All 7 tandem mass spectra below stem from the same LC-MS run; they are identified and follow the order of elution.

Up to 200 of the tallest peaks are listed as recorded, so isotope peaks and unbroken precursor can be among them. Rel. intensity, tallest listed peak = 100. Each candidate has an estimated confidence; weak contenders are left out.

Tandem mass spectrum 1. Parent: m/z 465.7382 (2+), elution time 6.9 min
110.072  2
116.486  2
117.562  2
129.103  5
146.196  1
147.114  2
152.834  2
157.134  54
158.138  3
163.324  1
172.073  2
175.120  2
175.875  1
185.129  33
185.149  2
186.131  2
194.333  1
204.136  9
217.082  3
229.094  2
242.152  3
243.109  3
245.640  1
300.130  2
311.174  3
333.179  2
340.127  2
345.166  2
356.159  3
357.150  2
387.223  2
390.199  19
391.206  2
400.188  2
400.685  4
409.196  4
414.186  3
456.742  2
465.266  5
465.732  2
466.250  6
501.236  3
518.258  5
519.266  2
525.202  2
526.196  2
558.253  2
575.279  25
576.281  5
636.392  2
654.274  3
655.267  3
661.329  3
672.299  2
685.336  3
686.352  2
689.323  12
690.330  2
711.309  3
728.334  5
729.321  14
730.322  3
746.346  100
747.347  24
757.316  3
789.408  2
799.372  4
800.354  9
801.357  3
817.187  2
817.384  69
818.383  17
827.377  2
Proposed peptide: LAGNGQGEGK
Estimated confidence: 0.99
Monoisotopic mass: 929.4567 Da | Taxon: Methanococcus maripaludis | Order not shown by the fragments: none
Ion assignments:
746.346,y8
817.384,y9
157.134,a2
185.129,b2
575.279,y6
747.347,y8 13C
390.199,y4
818.383,y9 13C
729.321,y8-NH3
689.323,y7
204.136,y2
800.354,y9-NH3
576.281,y6 13C
129.103,y1-H2O
728.334,y8-H2O
518.258,y5
400.685,y9-NH3^2+
799.372,y9-H2O
409.196,y9^2+
242.152,b3
730.322,y8-NH3 13C
158.138,a2 13C
801.357,y9-NH3 13C
243.109,int. AGN
501.236,y5-NH3
672.299,y7-NH3
519.266,y5 13C
690.330,y7 13C
172.073,int. GN
345.166,y7^2+
300.130,int. NGQ
333.179,y3
147.114,y1
229.094,int. GNG
391.206,y4 13C
186.131,b2 13C
357.150,int. GNGQ
558.253,y6-NH3
400.188,y9-H2O^2+

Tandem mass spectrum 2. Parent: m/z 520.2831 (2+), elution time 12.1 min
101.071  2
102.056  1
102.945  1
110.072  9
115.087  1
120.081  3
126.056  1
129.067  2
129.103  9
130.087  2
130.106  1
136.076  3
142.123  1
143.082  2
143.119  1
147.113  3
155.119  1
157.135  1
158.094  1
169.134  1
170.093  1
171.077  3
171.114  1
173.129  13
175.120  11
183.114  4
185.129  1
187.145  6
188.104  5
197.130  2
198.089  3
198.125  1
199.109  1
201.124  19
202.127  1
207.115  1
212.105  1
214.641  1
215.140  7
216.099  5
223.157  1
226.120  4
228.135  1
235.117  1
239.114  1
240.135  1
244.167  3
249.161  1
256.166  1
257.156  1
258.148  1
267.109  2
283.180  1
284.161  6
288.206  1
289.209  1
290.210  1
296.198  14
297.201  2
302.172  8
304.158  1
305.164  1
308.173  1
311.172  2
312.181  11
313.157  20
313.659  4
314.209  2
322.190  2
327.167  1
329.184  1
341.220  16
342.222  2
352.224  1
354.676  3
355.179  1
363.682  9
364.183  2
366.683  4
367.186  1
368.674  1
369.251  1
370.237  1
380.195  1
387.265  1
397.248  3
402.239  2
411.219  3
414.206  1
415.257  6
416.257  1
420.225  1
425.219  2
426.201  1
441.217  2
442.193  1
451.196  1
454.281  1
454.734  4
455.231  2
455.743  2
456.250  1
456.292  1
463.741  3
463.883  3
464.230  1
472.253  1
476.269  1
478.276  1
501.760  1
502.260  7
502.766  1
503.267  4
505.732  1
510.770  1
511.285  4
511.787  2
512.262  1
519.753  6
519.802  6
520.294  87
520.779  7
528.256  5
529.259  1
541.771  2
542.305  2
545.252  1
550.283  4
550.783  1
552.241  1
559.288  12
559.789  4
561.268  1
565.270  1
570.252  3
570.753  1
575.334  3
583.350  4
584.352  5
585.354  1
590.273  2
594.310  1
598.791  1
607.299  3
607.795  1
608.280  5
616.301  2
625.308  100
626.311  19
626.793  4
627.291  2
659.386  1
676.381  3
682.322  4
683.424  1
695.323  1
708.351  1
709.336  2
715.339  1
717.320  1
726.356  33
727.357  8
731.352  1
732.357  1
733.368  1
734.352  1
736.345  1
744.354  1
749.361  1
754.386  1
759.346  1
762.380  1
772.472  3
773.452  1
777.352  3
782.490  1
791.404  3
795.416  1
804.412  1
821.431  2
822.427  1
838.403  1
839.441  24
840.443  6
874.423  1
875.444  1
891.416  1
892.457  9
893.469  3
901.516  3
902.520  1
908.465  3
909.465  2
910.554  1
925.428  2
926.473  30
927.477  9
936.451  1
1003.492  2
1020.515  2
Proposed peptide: ISLTPSEHR
Estimated confidence: 0.99
Monoisotopic mass: 1038.5458 Da | Taxon: Nitratidesulfovibrio vulgaris | Order not shown by the fragments: S6-E7
Ion assignments:
625.308,y5
726.356,y6
926.473,y8
839.441,y7
313.157,y5^2+
626.311,y5 13C
201.124,b2
296.198,b3-H2O
173.129,a2
175.120,y1
312.181,y2
110.072,Imm-H
363.682,y6^2+
927.477,y8 13C
302.172,int. SLT
727.357,y6 13C
215.140,int. LT
187.145,int. LT-CO
415.257,b4
840.443,y7 13C
284.161,int. SLT-H2O
528.256,y4
608.280,y5-NH3
454.734,y8-H2O^2+
183.114,b2-H2O
313.659,y5^2+ 13C
908.465,y8-H2O
397.248,b4-H2O
411.219,y7-H2O^2+
463.741,y8^2+
354.676,y6-H2O^2+
607.299,y5-H2O
314.209,b3
709.336,y6-NH3
364.183,y6^2+ 13C
267.109,int. EH
821.431,y7-H2O
197.130,int. LT-H2O
297.201,b3-H2O 13C
909.465,y8-H2O 13C
387.265,a4
708.351,y6-H2O
451.196,int. PSEH
420.225,y7^2+
355.179,y6-H2O^2+ 13C
199.109,int. TP
171.114,int. TP-CO
102.056,Imm-E
202.127,b2 13C
822.427,y7-H2O 13C
529.259,y4 13C
158.094,y1-NH3
239.114,int. EH-CO
416.257,b4 13C
Likely interfering peptide: NTINPQTDTPHPPK [z=3] - y1 147.113, b2 216.099, y2 244.167, b3 329.184, y3 341.220, y4 478.276, y5 575.334, y6 676.381, y7 791.404, y8 892.457, y9 1020.515

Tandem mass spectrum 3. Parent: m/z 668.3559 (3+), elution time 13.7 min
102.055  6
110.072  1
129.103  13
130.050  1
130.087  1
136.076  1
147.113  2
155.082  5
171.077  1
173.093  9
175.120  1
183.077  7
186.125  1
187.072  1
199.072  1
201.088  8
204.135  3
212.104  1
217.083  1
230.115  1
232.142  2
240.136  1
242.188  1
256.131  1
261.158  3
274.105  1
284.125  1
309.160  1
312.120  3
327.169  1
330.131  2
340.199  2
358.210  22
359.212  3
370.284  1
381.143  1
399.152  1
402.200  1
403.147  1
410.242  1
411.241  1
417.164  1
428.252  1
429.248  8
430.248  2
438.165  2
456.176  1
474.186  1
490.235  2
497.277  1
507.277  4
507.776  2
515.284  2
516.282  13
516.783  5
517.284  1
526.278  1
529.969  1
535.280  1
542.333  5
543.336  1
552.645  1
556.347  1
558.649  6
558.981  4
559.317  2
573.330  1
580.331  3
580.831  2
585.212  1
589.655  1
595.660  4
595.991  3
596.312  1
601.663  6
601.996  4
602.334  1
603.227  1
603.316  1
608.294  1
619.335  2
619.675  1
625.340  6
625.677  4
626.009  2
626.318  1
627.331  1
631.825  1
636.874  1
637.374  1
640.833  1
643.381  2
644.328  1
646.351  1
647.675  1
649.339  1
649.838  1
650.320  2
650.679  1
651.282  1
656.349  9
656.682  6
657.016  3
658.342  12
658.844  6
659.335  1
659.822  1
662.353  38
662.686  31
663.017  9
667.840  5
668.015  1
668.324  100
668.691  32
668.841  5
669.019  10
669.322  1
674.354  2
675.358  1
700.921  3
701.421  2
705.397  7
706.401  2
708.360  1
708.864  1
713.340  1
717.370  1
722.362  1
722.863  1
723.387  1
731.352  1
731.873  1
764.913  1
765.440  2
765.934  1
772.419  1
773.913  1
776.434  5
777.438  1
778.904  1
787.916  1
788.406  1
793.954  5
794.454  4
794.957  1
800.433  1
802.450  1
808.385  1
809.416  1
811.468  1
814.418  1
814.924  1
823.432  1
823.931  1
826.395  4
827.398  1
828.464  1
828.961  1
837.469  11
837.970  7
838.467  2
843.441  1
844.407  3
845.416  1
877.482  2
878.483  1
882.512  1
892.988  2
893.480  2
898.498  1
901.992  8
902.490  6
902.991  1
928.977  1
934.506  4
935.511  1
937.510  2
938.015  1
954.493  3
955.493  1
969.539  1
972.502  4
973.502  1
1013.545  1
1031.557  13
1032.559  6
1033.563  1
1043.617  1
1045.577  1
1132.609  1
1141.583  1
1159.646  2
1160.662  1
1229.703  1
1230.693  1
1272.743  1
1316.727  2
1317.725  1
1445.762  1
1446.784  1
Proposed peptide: EAESGEKLKPGTAYIAPGGK
Estimated confidence: 0.99
Monoisotopic mass: 2002.0371 Da | Taxon: Nitratidesulfovibrio vulgaris | Order not shown by the fragments: none
Ion assignments:
662.353,parent-H2O^3+
662.686,parent-H2O^3+ 13C
358.210,y4
1031.557,y11
516.282,y11^2+
129.103,y1-H2O
837.469,y17^2+
173.093,a2
663.017,parent-H2O^3+ 13C2
429.248,y5
901.992,y18^2+
201.088,b2
705.397,y7
837.970,y17^2+ 13C
183.077,b2-H2O
558.649,y17^3+
102.055,a1
902.490,y18^2+ 13C
625.340,y19^3+
601.663,y18^3+
1032.559,y11 13C
793.954,y16^2+
516.783,y11^2+ 13C
776.434,y8
542.333,y6
155.082,int. PG
826.395,b8-H2O
625.677,y19^3+ 13C
601.996,y18^3+ 13C
507.277,y11-H2O^2+
934.506,y10
558.981,y17^3+ 13C
794.454,y16^2+ 13C
972.502,b9
700.921,y14^2+
844.407,b8
312.120,b3-H2O
954.493,b9-H2O
359.212,y4 13C
580.331,y12^2+
204.135,y2
261.158,y3
330.131,b3
147.113,y1
892.988,y18-H2O^2+
877.482,y9
701.421,y14^2+ 13C
838.467,y17^2+ 13C2
1159.646,y12
706.401,y7 13C
340.199,y4-H2O
507.776,y11-H2O^2+ 13C
626.009,y19^3+ 13C2
430.248,y5 13C
490.235,int. PGTAY
937.510,y19^2+
765.440,y15^2+
559.317,y17^3+ 13C2
580.831,y12^2+ 13C
399.152,b4-H2O
935.511,y10 13C
327.169,int. PGTA
526.278,b10-H2O^2+
938.015,y19^2+ 13C
256.131,int. PGT
827.398,b8-H2O 13C
217.083,int. ES
902.991,y18^2+ 13C2
428.252,int. GEKL
777.438,y8 13C
973.502,b9 13C
274.105,int. ESG
130.087,y1-NH3
814.418,b16-H2O^2+
402.200,int. SGEK
828.464,y17-H2O^2+
212.104,int. PGG
1013.545,y11-H2O
370.284,int. KLK
823.432,b16^2+
722.362,b14-H2O^2+
814.924,b16-H2O^2+ 13C
845.416,b8 13C
602.334,y18^3+ 13C2
955.493,b9-H2O 13C
636.874,y13^2+
242.188,int. KL
199.072,int. ES-H2O
823.931,b16^2+ 13C
603.227,b6
136.076,Imm-Y
186.125,y2-H2O
603.316,int. PGTAYI
403.147,int. ESGE
640.833,b13-H2O^2+
543.336,y6 13C
787.916,b15^2+
230.115,int. GTA
1272.743,y13
456.176,b5-H2O
828.961,y17-H2O^2+ 13C
722.863,b14-H2O^2+ 13C
794.957,y16^2+ 13C2
778.904,b15-H2O^2+
928.977,b19^2+
417.164,b4
187.072,int. GE
535.280,b10^2+
1033.563,y11 13C2
637.374,y13^2+ 13C
517.284,y11^2+ 13C2
474.186,b5
878.483,y9 13C

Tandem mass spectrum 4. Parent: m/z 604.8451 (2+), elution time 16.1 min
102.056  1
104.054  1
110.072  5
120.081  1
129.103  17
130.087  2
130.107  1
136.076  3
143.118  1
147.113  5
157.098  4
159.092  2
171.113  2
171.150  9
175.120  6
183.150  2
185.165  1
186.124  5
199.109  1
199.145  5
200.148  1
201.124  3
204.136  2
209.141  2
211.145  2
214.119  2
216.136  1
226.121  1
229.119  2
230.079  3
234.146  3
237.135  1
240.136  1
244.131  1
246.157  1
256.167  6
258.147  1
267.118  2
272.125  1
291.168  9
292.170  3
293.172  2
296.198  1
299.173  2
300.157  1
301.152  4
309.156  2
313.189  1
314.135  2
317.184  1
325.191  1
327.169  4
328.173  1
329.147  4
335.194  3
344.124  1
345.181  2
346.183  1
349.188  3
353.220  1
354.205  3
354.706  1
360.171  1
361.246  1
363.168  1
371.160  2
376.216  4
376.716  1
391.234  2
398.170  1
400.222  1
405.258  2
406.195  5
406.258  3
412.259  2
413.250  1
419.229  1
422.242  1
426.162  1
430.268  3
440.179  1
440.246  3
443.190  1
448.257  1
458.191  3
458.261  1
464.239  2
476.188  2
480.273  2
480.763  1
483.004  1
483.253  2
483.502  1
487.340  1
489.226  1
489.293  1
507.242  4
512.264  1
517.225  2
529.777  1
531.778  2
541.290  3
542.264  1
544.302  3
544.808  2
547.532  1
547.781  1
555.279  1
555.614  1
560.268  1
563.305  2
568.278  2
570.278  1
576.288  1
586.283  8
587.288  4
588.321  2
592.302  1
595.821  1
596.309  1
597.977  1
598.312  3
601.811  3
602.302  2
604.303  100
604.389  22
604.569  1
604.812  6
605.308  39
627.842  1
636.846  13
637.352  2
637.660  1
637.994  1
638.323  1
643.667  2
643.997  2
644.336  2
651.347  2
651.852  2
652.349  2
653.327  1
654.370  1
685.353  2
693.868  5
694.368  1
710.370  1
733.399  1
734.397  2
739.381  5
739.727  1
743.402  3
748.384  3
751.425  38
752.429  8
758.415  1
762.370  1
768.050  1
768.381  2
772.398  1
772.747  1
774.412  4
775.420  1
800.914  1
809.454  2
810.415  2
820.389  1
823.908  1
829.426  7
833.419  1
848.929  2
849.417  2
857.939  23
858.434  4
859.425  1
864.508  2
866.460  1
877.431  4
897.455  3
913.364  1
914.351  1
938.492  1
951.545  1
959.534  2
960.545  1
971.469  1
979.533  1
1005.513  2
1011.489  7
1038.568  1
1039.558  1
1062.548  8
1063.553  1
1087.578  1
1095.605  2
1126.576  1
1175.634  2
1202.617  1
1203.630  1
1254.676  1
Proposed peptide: LGSSLPLTGHAR
Estimated confidence: 0.99
Monoisotopic mass: 1207.6673 Da | Taxon: Nitratidesulfovibrio vulgaris | Order not shown by the fragments: T8-H10
Ion assignments:
751.425,y7
752.429,y7 13C
175.120,y1
110.072,Imm-H
327.169,b4-H2O
376.216,y7^2+
430.268,a5
541.290,y5
440.246,b5-H2O
864.508,y8
171.113,b2
345.181,b4
1095.605,y11
734.397,y7-NH3
951.545,y9
654.370,y6
317.184,a4
1038.568,y10
328.173,b4-H2O 13C
240.136,b3-H2O
458.261,b5
376.716,y7^2+ 13C
258.147,b3
143.118,a2
246.157,y2
Likely interfering peptide: VGGDVNPLGKEGQVETSK [z=3] - y1 147.113, b2 157.098, b3 214.119, y2 234.146, b4 329.147, y3 335.194, y4 464.239, b6 542.264, y5 563.305, y7 748.384, y8 877.431, y10 1062.548, y11 1175.634

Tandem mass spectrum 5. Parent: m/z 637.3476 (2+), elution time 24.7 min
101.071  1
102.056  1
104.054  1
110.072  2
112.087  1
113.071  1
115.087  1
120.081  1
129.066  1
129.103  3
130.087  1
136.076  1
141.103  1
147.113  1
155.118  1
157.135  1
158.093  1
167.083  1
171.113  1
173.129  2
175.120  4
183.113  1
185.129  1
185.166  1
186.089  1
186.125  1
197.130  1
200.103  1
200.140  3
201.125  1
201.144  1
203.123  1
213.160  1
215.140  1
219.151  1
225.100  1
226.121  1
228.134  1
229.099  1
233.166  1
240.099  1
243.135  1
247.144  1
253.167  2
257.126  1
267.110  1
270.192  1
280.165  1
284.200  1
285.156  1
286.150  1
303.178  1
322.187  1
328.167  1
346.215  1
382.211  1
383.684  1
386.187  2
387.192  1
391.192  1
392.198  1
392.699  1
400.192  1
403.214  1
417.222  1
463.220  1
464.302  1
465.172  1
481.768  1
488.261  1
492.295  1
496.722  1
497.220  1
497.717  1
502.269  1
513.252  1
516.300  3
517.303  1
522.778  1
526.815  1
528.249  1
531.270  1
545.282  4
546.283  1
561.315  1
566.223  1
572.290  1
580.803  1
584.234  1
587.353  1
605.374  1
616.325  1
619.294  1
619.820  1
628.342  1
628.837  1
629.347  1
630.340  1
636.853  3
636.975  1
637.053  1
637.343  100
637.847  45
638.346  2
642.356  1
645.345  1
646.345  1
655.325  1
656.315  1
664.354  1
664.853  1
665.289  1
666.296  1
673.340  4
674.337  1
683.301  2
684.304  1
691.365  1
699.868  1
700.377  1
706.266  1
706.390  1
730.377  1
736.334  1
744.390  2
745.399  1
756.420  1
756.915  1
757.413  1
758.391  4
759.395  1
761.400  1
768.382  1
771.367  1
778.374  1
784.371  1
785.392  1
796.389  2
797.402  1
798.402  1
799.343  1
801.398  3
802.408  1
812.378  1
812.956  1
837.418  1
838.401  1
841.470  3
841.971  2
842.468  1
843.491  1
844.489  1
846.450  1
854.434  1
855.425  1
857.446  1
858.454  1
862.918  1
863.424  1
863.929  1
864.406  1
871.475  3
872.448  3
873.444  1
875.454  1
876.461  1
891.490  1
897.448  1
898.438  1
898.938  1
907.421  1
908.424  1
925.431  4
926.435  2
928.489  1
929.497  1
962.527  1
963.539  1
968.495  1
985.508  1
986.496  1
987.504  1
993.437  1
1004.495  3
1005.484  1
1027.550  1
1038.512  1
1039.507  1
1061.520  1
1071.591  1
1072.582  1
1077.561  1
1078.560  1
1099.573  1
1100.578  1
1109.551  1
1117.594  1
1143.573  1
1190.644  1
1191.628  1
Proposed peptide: IREMVELPMR
Estimated confidence: 0.99
Monoisotopic mass: 1272.6682 Da | Taxon: Methanococcus maripaludis | Order not shown by the fragments: M4-V5, P8-M9
Ion assignments:
637.343,parent^2+
637.847,parent^2+ 13C
175.120,y1
758.391,b6
871.475,b7
516.300,y4
1004.495,y8
386.187,y3-NH3
638.346,parent^2+ 13C2
253.167,b2-NH3
1099.573,b9
628.837,parent-NH3^2+
629.347,b5
875.454,y7
102.056,Imm-E
645.345,y5
759.395,b6 13C
403.214,y3
628.342,parent-H2O^2+
1143.573,y9-NH3
1100.578,b9 13C
580.803,y9^2+
382.211,b3-NH3
270.192,b2
857.446,y7-H2O
572.290,y9-NH3^2+
517.303,y4 13C
158.093,y1-NH3
104.054,Imm-M
387.192,y3-NH3 13C
876.461,y7 13C
858.454,y7-H2O 13C
513.252,b4-NH3
646.345,y5 13C
112.087,Imm-R-NH3
Likely interfering peptide: NIGIIAHIDAGKTTLSER [z=3] - b2 228.134, b3 285.156, y8 891.490, y9 962.527, y10 1077.561, y11 1190.644

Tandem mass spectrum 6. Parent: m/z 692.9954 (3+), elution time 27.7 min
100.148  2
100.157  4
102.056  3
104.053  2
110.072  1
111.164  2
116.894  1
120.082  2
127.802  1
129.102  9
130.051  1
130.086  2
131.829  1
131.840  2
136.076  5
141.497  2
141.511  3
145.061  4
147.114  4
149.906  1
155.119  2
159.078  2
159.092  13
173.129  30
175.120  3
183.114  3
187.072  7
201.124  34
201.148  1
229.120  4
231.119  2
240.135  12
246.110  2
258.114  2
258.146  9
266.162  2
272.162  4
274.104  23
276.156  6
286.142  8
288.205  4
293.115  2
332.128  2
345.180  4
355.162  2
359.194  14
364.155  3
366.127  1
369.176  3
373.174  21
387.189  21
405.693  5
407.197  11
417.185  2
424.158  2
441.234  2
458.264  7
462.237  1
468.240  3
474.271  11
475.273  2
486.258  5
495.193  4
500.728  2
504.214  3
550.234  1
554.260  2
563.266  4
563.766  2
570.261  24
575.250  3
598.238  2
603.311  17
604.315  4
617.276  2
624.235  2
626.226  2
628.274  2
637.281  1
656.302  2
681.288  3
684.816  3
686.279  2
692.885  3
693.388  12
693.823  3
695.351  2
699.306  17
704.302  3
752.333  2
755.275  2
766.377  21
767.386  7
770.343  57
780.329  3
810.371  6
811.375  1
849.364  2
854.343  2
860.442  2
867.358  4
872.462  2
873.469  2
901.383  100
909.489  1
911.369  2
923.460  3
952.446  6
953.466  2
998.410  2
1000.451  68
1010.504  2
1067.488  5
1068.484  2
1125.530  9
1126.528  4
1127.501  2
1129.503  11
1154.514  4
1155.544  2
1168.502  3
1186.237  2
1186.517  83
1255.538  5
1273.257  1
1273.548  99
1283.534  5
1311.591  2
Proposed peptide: KHTQAEDLSDWYEGELR
Estimated confidence: 0.90
Monoisotopic mass: 2075.9548 Da | Taxon: Nitratidesulfovibrio vulgaris | Order not shown by the fragments: K1-H2, T3-E6, G14-E15
Ion assignments:
766.377,y6
603.311,y5
159.092,Imm-W
474.271,y4
1125.530,b10
767.386,y6 13C
952.446,y7
810.371,b7
1067.488,y8
136.076,Imm-Y
405.693,b7^2+
563.266,b10^2+
288.205,y2
1126.528,b10 13C
604.315,y5 13C
1154.514,y9
923.460,b8
102.056,Imm-E
175.120,y1
1311.591,b11
1068.484,y8 13C
1010.504,b9
475.273,y4 13C
266.162,b2
695.351,b6
656.302,b11^2+
554.260,b10-H2O^2+
563.766,b10^2+ 13C
110.072,Imm-H
811.375,b7 13C
462.237,b8^2+
Likely interfering peptide: ISGEVMAEYMEK [z=2] - y1 147.114, b2 201.124, b3 258.146, y2 276.156, b4 387.189, y3 407.197, b5 486.258, y4 570.261, y5 699.306, y6 770.343, y7 901.383, y8 1000.451, y9 1129.503, y10 1186.517, y11 1273.548

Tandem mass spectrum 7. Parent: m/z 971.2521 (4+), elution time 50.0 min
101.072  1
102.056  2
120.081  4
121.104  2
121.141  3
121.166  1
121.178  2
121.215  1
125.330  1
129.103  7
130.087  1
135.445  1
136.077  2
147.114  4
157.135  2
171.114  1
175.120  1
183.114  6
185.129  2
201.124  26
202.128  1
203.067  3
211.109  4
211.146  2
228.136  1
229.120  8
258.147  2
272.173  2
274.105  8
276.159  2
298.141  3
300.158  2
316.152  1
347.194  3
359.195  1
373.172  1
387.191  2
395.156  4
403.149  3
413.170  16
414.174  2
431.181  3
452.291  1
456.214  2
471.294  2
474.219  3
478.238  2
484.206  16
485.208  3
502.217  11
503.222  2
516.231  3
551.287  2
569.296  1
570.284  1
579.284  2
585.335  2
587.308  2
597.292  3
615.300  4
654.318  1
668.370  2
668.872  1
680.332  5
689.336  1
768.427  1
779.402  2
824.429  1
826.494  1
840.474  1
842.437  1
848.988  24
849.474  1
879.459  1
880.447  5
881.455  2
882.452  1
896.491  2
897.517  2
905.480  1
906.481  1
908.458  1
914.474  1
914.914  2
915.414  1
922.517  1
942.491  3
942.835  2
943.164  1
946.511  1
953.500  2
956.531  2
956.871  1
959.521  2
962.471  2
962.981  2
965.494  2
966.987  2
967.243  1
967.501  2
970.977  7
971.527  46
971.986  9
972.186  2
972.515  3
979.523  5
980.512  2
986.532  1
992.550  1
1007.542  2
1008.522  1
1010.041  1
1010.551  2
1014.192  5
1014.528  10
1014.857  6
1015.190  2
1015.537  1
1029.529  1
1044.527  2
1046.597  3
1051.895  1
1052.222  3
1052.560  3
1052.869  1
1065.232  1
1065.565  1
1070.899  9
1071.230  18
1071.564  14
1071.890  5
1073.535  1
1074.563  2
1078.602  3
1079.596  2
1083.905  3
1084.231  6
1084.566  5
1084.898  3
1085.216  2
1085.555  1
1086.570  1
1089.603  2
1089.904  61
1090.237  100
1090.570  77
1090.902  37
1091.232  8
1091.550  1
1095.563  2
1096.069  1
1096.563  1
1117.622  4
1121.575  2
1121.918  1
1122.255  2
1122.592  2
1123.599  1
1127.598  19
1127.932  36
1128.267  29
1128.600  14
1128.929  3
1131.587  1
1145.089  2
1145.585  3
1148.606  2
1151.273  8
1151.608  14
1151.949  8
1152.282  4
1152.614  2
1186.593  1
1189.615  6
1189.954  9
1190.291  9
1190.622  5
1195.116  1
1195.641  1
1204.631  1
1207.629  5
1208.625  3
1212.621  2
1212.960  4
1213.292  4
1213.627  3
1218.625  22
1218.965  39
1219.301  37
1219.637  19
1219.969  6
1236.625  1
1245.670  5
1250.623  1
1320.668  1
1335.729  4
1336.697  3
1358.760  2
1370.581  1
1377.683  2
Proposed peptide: EVSDAIGGIQSGTRESFEQVQQTVKEVVTVTTMAEK
Estimated confidence: 0.99
Monoisotopic mass: 3880.9364 Da | Taxon: Nitratidesulfovibrio vulgaris | Order not shown by the fragments: E1-V2, Q10-S11, G12-F17, Q19-V20, T23-V24
Ion assignments:
1090.237,y30^3+ 13C
1090.570,y30^3+ 13C2
1089.904,y30^3+
1218.965,y34^3+ 13C
1219.301,y34^3+ 13C2
1090.902,y30^3+ 13C3
1127.932,y31^3+ 13C
1128.267,y31^3+ 13C2
201.124,a2
1218.625,y34^3+
1219.637,y34^3+ 13C3
1127.598,y31^3+
1071.230,y29^3+ 13C
484.206,b5-H2O
413.170,b4-H2O
1128.600,y31^3+ 13C3
1151.608,y32^3+ 13C
1071.564,y29^3+ 13C2
502.217,b5
1014.528,y27^3+ 13C
1189.954,y33^3+ 13C
1070.899,y29^3+
1190.291,y33^3+ 13C2
1151.273,y32^3+
1151.949,y32^3+ 13C2
274.105,int. SDA
229.120,b2
129.103,y1-H2O
1189.615,y33^3+
1014.857,y27^3+ 13C2
1014.192,y27^3+
880.447,y8
1071.890,y29^3+ 13C3
1207.629,y11
1190.622,y33^3+ 13C3
979.523,y9
680.332,y6
1152.282,y32^3+ 13C3
211.109,b2-H2O
615.300,b6
1335.729,y12
120.081,Imm-F
147.114,y1
1052.222,y28^3+ 13C
597.292,b6-H2O
298.141,b3-H2O
1052.560,y28^3+ 13C2
1208.625,y11 13C
485.208,b5-H2O 13C
431.181,b4
347.194,y3
942.491,y25^3+
203.067,int. SD
1078.602,y10
881.455,y8 13C
478.238,y4
1015.190,y27^3+ 13C3
414.174,b4-H2O 13C
276.159,y2
587.308,a6
102.056,a1
668.370,y12^2+
1079.596,y10 13C
779.402,y7
1074.563,y19^2+
896.491,y16^2+
300.158,int. DAI
157.135,int. AI-CO
1010.551,y18^2+ 13C
387.191,int. SDAI
967.501,parent-NH3^4+ 13C2
185.129,int. AI
579.284,y5
503.222,b5 13C
966.987,parent-NH3^4+
258.147,y2-H2O
171.114,int. IG
1051.895,y28^3+
654.318,b7-H2O
824.429,b9-H2O
882.452,y8 13C2
967.243,parent-NH3^4+ 13C
842.437,b9
768.427,y14^2+
1010.041,y18^2+
130.087,y1-NH3
228.136,int. QV
202.128,a2 13C
668.872,y12^2+ 13C
316.152,b3
373.172,int. VSDA
101.072,Imm-Q

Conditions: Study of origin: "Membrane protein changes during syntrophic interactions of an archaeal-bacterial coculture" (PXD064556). Species in the dataset: Nitratidesulfovibrio vulgaris str. Hildenborough and Methanococcus maripaludis S2. Recorded for this sample: material: whole cells; medium: CCMA medium, anaerobic, 37 °C; time: stationary phase. enzyme=trypsin. Acquired on Orbitrap Exploris 480 with HCD.